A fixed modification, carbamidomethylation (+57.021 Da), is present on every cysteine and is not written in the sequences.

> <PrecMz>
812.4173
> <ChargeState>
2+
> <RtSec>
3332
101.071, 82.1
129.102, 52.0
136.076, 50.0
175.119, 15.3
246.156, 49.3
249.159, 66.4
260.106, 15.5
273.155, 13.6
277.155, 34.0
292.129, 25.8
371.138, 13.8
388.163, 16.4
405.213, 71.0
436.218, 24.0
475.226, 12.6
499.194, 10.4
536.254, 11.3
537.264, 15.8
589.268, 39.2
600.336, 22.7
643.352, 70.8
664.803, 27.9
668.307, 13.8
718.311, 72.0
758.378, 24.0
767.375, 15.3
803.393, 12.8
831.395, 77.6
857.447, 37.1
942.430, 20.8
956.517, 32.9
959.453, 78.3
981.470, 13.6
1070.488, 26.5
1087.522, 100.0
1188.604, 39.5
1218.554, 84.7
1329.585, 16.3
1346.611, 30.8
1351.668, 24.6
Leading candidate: SGKYTMVVDPINSGR, 90%
PTMs: none
Precursor error: +7.0 ppm
Share of listed intensity explained: 27%
Cleavages seen: 8 of 14
Measured neutral mass: 1622.820 Da
What each peak is: 175.12 is y1 | 643.35 is y6 | 758.38 is y7 | 857.45 is y8 | 956.52 is y9 | 1188.60 is y11 | 1351.67 is y12 | 273.16 is b3 | 436.22 is b4 | 537.26 is b5 | 668.31 is b6 | 767.38 is b7 | 981.47 is b9 | 136.08 is immonium Y
Probably mixed in: LYQMQQLENNDAR (2+), giving 246.16 is y2 | 277.16 is b2 | 405.21 is b3 | 475.23 is y4 | 536.25 is b4 | 589.27 is y5 | 718.31 is y6 | 831.40 is y7 | 959.45 is y8 | 1218.55 is y10 | 1346.61 is y11

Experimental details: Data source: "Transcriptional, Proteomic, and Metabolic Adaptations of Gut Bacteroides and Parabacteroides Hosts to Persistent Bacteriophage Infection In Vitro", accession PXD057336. Digestion was done with trypsin. Mass spectrometer Orbitrap Exploris 480, fragmentation HCD.